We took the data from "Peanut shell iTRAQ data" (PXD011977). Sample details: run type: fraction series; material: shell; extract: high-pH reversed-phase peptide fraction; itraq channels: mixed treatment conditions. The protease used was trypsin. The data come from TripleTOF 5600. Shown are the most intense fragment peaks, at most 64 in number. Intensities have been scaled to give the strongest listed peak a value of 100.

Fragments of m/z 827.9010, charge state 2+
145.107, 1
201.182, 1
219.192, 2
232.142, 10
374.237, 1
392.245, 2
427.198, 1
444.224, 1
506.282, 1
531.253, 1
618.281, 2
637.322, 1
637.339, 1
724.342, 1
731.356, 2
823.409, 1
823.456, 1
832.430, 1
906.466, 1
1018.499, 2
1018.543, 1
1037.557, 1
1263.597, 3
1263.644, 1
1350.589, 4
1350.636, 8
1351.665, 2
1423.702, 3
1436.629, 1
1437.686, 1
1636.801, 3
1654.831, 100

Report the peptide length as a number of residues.
Residue count: 14.

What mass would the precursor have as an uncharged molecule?
1653.787 Da, the result of (m/z minus 1.00728) times 2.

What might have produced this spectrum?
[iTRAQ8plex]-SGGMSVTLSSPDGR
Estimated probability: 99%
Lower-ranked matches: none

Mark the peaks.
y2+: 232.142
b1+: 392.245
y4-NH3+: 427.198
y4+: 444.224
b3+: 506.282
y5+: 531.253
y6+: 618.281
b4+: 637.322
b5+: 724.342
y7+: 731.356
b6+: 823.409
y8+: 832.430
b7-H2O+: 906.466
y10+: 1018.499
b8+: 1037.557
y13+: 1263.597
b12+: 1423.702
p+: 1654.831

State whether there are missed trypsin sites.
No missed cleavages.

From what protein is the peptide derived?
AT-hook motif nuclear-localized protein (Ahy_A04g018584, A0A445DE07), residues 210 to 223; it is shared, with other genes numbering 1.

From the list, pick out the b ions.
b1, b3, b4, b5, b6, b8 and b12.